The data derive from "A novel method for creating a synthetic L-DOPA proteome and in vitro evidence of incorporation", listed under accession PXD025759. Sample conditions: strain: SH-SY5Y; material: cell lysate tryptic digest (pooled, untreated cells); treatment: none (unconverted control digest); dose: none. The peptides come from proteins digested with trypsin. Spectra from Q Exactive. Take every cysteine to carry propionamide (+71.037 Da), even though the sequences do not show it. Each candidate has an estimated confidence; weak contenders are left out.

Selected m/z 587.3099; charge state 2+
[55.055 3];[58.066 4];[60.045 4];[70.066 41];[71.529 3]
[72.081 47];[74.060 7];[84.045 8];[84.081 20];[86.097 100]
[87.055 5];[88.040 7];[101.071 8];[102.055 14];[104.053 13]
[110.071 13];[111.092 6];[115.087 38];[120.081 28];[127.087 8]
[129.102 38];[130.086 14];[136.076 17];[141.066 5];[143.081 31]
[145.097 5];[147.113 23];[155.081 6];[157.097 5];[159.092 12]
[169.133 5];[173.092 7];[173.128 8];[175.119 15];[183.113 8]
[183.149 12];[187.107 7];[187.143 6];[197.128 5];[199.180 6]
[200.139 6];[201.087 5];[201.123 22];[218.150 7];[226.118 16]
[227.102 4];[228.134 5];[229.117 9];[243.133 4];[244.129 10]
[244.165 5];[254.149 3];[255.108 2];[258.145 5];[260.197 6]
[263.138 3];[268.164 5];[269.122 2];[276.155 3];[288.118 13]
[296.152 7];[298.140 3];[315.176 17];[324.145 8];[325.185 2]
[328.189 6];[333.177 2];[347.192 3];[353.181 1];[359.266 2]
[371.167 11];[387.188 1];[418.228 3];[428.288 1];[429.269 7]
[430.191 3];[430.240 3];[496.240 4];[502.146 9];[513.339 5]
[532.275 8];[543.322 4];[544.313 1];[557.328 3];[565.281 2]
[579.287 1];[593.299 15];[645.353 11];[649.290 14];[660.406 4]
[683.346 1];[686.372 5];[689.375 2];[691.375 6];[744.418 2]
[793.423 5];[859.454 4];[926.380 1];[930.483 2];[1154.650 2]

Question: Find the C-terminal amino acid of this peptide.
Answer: Lysine, symbol K.

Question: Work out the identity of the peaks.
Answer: y1 +K at 147.113, y2 +E at 276.155, y3 +A at 347.192, y4 +A at 418.228, y5 +N at 532.275, y6 +I at 645.353, y7 +V at 744.418, y8 +D at 859.454, y9 +A at 930.483, b1 +(carb)-V at 143.081, b2 +T at 244.129, b4 +AD at 430.191, y1-H2O at 129.102, y1-NH3 at 130.086, y2-H2O at 258.145, b2-H2O at 226.118, a1 at 115.087, int TAD at 288.118, int DVI at 328.189, int TADV at 387.188, Imm-V at 72.081, Imm-T at 74.060, Imm-E-H2O at 84.045, Imm-K-NH3 at 84.081, Imm-L/I at 86.097, Imm-N at 87.055, Imm-D at 88.040, Imm-E at 102.055

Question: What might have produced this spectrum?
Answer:
1) (carb)-VTADVINAAEK (90%)

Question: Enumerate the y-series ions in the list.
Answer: y1, y2, y3, y4, y5, y6, y7, y8 and y9.